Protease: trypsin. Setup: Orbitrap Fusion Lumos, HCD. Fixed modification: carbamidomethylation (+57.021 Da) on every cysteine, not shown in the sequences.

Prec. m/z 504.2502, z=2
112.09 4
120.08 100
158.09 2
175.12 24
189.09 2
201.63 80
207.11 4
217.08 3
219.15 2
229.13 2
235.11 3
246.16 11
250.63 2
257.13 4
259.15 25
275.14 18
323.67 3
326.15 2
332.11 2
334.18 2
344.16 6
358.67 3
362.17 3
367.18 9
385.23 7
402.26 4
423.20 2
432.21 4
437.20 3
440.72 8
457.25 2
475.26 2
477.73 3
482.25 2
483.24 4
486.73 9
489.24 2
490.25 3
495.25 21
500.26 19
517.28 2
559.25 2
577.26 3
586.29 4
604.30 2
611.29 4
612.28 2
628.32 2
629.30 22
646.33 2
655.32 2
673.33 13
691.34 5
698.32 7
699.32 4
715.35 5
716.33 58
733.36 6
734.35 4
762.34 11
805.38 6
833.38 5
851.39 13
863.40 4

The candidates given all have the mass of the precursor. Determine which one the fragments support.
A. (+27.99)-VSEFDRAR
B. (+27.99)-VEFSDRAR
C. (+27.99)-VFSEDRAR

C; (+27.99)-VFSEDRAR.

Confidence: fairly high, 85%
Identified fragments:
175.12	y1
246.16	y2
402.26	y3
517.28	y4
259.15	y4++
646.33	y5
323.67	y5++
733.36	y6
367.18	y6++
440.72	y7++
275.14	b2
362.17	b3
762.34	b6
833.38	b7
158.09	y1-NH3
229.13	y2-NH3
385.23	y3-NH3
500.26	y4-NH3
250.63	y4-NH3++
628.32	y5-H2O
629.30	y5-NH3
715.35	y6-H2O
716.33	y6-NH3
358.67	y6-NH3++
863.40	y7-NH3
432.21	y7-NH3++
257.13	b2-H2O
344.16	b3-H2O
334.18	a3
734.35	a6
805.38	a7
495.25	precursor-H2O++
189.09	internal SE-CO
207.11	internal FS-CO
217.08	internal SE
235.11	internal FS
332.11	internal SED
112.09	immonium R-NH3
120.08	immonium F